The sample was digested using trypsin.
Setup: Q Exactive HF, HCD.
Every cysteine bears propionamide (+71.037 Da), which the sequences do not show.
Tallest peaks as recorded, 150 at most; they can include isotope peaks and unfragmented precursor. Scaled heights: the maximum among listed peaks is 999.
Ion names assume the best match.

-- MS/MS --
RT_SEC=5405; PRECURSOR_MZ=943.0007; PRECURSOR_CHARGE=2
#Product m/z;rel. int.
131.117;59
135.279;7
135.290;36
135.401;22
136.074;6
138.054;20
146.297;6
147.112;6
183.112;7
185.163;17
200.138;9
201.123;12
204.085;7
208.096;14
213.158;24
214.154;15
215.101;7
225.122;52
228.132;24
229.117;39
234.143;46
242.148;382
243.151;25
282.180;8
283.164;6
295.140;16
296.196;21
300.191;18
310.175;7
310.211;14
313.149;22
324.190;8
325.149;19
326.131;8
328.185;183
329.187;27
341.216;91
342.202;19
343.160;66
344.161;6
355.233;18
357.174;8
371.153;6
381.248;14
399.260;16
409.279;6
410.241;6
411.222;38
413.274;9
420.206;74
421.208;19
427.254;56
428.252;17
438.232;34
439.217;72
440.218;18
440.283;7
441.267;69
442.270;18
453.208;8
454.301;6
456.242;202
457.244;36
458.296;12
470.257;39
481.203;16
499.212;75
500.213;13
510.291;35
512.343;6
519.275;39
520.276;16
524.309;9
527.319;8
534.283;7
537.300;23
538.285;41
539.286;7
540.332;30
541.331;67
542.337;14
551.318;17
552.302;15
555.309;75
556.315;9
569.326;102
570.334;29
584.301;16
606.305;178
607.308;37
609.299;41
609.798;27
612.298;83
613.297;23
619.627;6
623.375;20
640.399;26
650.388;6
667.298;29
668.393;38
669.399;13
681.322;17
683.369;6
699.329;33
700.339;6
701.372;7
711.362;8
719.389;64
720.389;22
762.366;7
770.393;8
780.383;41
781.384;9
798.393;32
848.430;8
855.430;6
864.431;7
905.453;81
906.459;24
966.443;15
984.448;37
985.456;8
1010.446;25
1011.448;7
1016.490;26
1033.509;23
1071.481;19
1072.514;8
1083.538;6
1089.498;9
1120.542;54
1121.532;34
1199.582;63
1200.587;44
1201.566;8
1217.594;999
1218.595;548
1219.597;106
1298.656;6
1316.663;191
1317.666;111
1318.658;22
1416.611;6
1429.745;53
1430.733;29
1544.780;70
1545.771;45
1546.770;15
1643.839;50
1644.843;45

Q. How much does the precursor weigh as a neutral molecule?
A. It comes to 1883.987 Da, via (m/z − 1.00728) × 2.

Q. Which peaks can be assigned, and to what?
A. 147.112: y1 +K, 234.143: y2 +S, 420.206: y4 +GE, 519.275: y5 +V, 606.305: y6 +S, 719.389: y7 +I, 848.430: y8 +E, 905.453: y9 +G, 1033.509: y10 +Q, 1120.542: y11 +S, 1217.594: y12 +P, 609.299: y12++, 1316.663: y13 +V, 1429.745: y14 +I, 1544.780: y15 +D, 1643.839: y16 +V, 242.148: b2 +LQ, 341.216: b3 +V, 456.242: b4 +D, 569.326: b5 +I, 668.393: b6 +V, 701.372: y7-H2O, 1016.490: y10-NH3, 1199.582: y12-H2O, 1298.656: y13-H2O, 225.122: b2-NH3, 324.190: b3-NH3, 438.232: b4-H2O, 439.217: b4-NH3, 551.318: b5-H2O, 552.302: b5-NH3, 650.388: b6-H2O, 214.154: a2, 541.331: a5, 640.399: a6, 183.112: int(IS-H2O), 185.163: int(IV-CO), 200.138: int(QV-CO), 201.123: int(IS), 213.158: int(IV), 215.101: int(VD), 228.132: int(QV), 229.117: int(DI), 282.180: int(ISV-H2O), 295.140: int(PSQ-H2O), 300.191: int(ISV), 310.211: int(IVP), 313.149: int(PSQ), 328.185: int(VDI), 343.160: int(QVD), 427.254: int(VDIV), 499.212: int(PSQGE), 612.298: int(PSQGEI), 243.151: b2 13C, 329.187: int(VDI) 13C, 344.161: int(QVD) 13C, 421.208: y4 13C, 440.218: b4-NH3 13C, 457.244: b4 13C, 500.213: int(PSQGE) 13C, 520.276: y5 13C, 542.337: a5 13C, 570.334: b5 13C, 607.308: y6 13C, 609.798: y12++ 13C, 613.297: int(PSQGEI) 13C, 669.399: b6 13C, 720.389: y7 13C, 906.459: y9 13C, 1200.587: y12-H2O 13C, 1218.595: y12 13C, 1219.597: y12 13C2, 1317.666: y13 13C, 1545.771: y15 13C, 1546.770: y15 13C2, 1644.843: y16 13C

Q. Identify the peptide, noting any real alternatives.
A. LQVDIVPSQGEISVGESK 0.99